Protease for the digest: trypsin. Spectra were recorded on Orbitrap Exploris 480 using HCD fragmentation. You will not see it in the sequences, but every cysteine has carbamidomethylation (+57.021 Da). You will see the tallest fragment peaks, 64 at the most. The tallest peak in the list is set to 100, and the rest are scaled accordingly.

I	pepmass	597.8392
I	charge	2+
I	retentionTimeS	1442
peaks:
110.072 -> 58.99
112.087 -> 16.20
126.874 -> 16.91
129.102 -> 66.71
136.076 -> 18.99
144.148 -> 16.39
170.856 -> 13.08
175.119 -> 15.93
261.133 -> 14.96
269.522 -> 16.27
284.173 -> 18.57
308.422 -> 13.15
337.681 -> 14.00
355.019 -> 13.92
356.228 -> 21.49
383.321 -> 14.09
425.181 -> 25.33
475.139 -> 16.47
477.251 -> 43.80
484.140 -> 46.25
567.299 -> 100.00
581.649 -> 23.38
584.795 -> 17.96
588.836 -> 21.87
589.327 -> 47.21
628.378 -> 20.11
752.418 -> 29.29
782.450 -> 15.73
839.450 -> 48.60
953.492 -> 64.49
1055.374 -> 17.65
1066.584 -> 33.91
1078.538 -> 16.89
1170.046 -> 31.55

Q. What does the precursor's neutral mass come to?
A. The m/z less the proton mass (1.00728), all multiplied by 2, is 1193.664 Da.

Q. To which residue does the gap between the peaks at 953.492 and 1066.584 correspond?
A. Measured gap 113.092 versus residue mass 113.084: a match to leucine or isoleucine (L/I).

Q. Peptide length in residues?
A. Peptide length = 11 residues.

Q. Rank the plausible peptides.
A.
* KLNSGKPHGTR, 99%

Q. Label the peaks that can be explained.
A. [(110.072, "imm H"), (112.087, "imm R-NH3"), (175.119, "y1"), (356.228, "b3"), (477.251, "y9++"), (567.299, "y5"), (588.836, "precursor-H2O++"), (589.327, "precursor-NH3++"), (628.378, "b6"), (752.418, "y7"), (839.450, "y8"), (953.492, "y9"), (1066.584, "y10")]

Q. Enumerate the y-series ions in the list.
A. y1, y5, y7, y8, y9 and y10.

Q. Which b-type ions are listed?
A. b3 and b6.